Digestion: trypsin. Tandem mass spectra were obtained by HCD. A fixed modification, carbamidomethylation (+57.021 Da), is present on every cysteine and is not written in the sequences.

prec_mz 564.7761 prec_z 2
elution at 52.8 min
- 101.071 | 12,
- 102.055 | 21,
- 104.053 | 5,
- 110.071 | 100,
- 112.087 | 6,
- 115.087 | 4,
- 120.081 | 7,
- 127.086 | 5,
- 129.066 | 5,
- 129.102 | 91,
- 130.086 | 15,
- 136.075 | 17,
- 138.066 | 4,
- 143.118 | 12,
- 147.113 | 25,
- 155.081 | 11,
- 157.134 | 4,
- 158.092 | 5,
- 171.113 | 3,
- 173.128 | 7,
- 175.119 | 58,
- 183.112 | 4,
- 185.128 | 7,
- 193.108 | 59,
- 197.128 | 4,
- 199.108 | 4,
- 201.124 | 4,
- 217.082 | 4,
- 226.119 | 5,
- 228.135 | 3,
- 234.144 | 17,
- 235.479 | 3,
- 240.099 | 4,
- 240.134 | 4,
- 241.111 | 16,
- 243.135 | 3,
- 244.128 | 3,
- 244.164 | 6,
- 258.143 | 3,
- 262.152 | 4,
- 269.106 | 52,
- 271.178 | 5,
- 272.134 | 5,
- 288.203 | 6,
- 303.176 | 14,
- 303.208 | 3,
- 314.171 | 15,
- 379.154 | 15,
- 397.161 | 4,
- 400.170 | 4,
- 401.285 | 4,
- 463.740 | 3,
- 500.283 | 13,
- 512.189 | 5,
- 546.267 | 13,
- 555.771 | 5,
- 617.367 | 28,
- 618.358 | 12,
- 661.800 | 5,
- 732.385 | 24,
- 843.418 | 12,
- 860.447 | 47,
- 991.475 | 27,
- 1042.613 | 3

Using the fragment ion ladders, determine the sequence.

The 2+ precursor ion, m/z 564.7761, has neutral mass 1127.538 Da.

y fragments, read from the C-terminus, starting with one water and one proton (19.018):
y1 175.119: +156.101 = R
y2 288.203: +113.084 = L/I
y3 401.285: +113.082 = L/I
y5 617.367: +216.082 = a gap (could be D + T, or E + S, in either order)
y6 732.385: +115.018 = a gap consistent with D
y7 860.447: +128.062 = Q
y8 991.475: +131.028 = M
Between the last y ion and the whole peptide (MH+): 137.07 = H

b series, reading in from the N-terminus, initial value a proton (1.007):
b2 269.106: +268.099 = a gap (could be H + M, in either order)
b3 397.161: +128.055 = Q
b4 512.189: +115.028 = a gap consistent with D

That gives HMQ(115.028 Da)(216.082 Da)LLR; these steps do not settle the rest. Leu and Ile weigh the same, so both are written L.

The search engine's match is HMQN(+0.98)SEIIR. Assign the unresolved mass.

N(+0.98) accounts for the 115.028 gap (calc. 115.027).
SE accounts for the 216.082 gap (calc. 216.075).
The whole peptide comes to 1127.539 Da, against 1127.538 measured.

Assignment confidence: 99%
Identified fragments: 101.071 Imm-Q | 102.055 Imm-E | 104.053 Imm-M | 110.071 Imm-H | 112.087 Imm-R-17 | 158.092 y1-17 | 175.119 y1 | 217.082 internal SE | 241.111 a2 | 243.135 internal EI | 269.106 b2 | 271.178 y2-17 | 288.203 y2 | 379.154 b3-18 | 397.161 b3 | 401.285 y3 | 512.189 b4 | 555.771 prec-18^2+ | 617.367 y5 | 732.385 y6 | 843.418 y7-17 | 860.447 y7 | 991.475 y8